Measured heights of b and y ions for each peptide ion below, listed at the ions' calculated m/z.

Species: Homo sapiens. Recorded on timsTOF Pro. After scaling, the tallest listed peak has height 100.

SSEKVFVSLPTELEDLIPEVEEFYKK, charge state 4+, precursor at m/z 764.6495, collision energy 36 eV
584.798 <100.0> = y(9)++; 977.530 <73.9> = b(9); 1168.589 <70.8> = y(9); 942.493 <67.1> = y(7); 709.382 <59.6> = b(13)++; 864.446 <58.4> = b(8); 819.917 <50.9> = y(13)++; 755.395 <50.3> = y(12)++
876.459 <49.7> = y(14)++; 1304.673 <47.2> = b(12); 531.277 <44.1> = b(5); 678.346 <41.6> = b(6); 843.425 <41.6> = y(6); 1281.672 <41.6> = y(10); 438.271 <37.9> = y(3); 1040.030 <37.9> = y(17)++
432.209 <36.0> = b(4); 777.414 <36.0> = b(7); 714.382 <34.8> = y(5); 1071.536 <32.3> = y(8); 1171.604 <29.2> = b(21)++; 991.504 <27.3> = y(16)++; 1074.583 <14.3> = b(10)

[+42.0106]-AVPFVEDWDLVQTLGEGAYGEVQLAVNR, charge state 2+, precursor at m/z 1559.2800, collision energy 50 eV
388.230 <100.0> = y(3); 799.478 <80.5> = y(7); 700.410 <65.4> = y(6); 985.543 <65.4> = y(9); 1214.573 <60.2> = b(10); 572.352 <57.9> = y(5); 1276.664 <53.4> = y(12); 685.356 <31.6> = b(6)
459.267 <25.6> = y(4)

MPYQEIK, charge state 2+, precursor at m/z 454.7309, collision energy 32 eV
680.361 <100.0> = y(5); 229.101 <87.4> = b(2); 520.222 <78.7> = b(4); 389.239 <73.8> = y(3); 777.414 <68.9> = y(6); 517.298 <53.4> = y(4); 392.164 <39.8> = b(3)

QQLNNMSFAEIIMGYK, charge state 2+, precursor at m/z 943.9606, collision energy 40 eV
729.335 <100.0> = b(6); 611.322 <82.5> = y(5); 367.198 <80.2> = y(3); 370.208 <80.2> = b(3); 1071.554 <71.4> = y(9); 724.406 <70.7> = y(6); 257.124 <65.1> = b(2); 1289.627 <55.6> = y(11)
498.238 <51.6> = y(4); 924.486 <27.0> = y(8); 1158.586 <25.4> = y(10)

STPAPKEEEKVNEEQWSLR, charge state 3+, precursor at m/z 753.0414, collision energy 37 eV
644.836 <100.0> = y(10)++; 288.203 <86.5> = y(2); 561.314 <75.9> = y(4); 1035.019 <71.6> = y(17)++; 357.177 <63.1> = b(4); 598.812 <59.6> = b(11)++; 709.357 <56.7> = y(11)++; 986.492 <56.0> = y(16)++
689.373 <54.6> = y(5); 818.416 <50.3> = y(6); 838.400 <50.3> = y(13)++; 950.974 <48.9> = y(15)++; 969.452 <44.0> = b(9); 773.878 <40.4> = y(12)++; 947.458 <33.3> = y(7); 1061.501 <33.3> = y(8)
1160.569 <27.0> = y(9)

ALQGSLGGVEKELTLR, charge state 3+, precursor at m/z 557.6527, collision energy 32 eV
551.317 <100.0> = y(10)++; 607.859 <67.8> = y(11)++; 743.915 <54.5> = y(14)++; 679.886 <47.6> = y(13)++; 631.377 <42.0> = y(5); 502.335 <39.9> = y(4); 651.375 <37.1> = y(12)++; 888.515 <37.1> = y(7)
987.583 <30.1> = y(8); 1101.626 <23.8> = y(10); 759.472 <7.7> = y(6)

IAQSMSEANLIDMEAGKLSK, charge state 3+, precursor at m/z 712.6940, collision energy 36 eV
602.834 <100.0> = y(11)++; 747.334 <100.0> = b(7); 759.895 <93.5> = y(14)++; 618.292 <90.7> = b(6); 695.374 <88.9> = y(13)++; 912.448 <85.2> = y(17)++; 976.477 <84.3> = y(18)++; 475.324 <76.9> = y(4)
818.371 <75.9> = b(8); 1045.498 <75.9> = b(10); 803.411 <64.8> = y(15)++; 347.229 <63.9> = y(3); 863.466 <55.6> = y(8); 1091.577 <52.8> = y(10); 978.492 <51.9> = y(9); 313.187 <50.0> = b(3)
400.219 <50.0> = b(4); 732.425 <42.6> = y(7); 532.345 <36.1> = y(5); 1389.741 <34.3> = y(13); 603.382 <32.4> = y(6); 932.414 <30.6> = b(9); 1318.703 <20.4> = y(12)

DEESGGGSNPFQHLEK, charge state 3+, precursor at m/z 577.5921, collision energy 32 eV
506.764 <100.0> = y(8)++; 449.743 <80.8> = y(7)++; 389.239 <78.8> = y(3); 635.812 <76.0> = y(12)++; 526.298 <58.9> = y(4); 679.328 <52.7> = y(13)++; 898.478 <47.3> = y(7); 276.155 <45.2> = y(2)
1012.521 <45.2> = y(8); 654.357 <29.4> = y(5)

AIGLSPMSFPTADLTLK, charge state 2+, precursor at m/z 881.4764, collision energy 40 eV
242.150 <100.0> = b(3); 442.266 <96.4> = b(5); 355.234 <61.9> = b(4); 757.391 <58.3> = b(8); 539.319 <56.1> = b(6); 361.245 <48.2> = y(3); 904.460 <47.5> = b(9); 858.493 <43.9> = y(8)
670.359 <41.0> = b(7); 1092.594 <39.6> = y(10); 660.393 <37.4> = y(6); 1407.719 <33.1> = y(13); 474.329 <30.2> = y(4); 1320.687 <24.5> = y(12); 1005.562 <15.1> = y(9); 1223.634 <6.5> = y(11)

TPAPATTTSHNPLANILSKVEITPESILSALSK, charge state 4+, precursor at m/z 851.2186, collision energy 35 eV
540.259 <100.0> = b(11)++; 807.969 <43.5> = y(15)++; 270.145 <40.8> = b(3); 234.145 <33.4> = y(2); 645.328 <32.3> = b(13)++; 851.485 <31.1> = y(16)++; 1145.641 <25.4> = y(11); 794.410 <20.7> = b(16)++
522.800 <19.8> = y(10)++; 731.466 <17.7> = y(7); 1258.725 <15.7> = y(12); 1044.594 <14.5> = y(10); 894.468 <11.2> = b(18)++; 573.324 <2.7> = y(11)++; 1336.201 <2.7> = b(26)++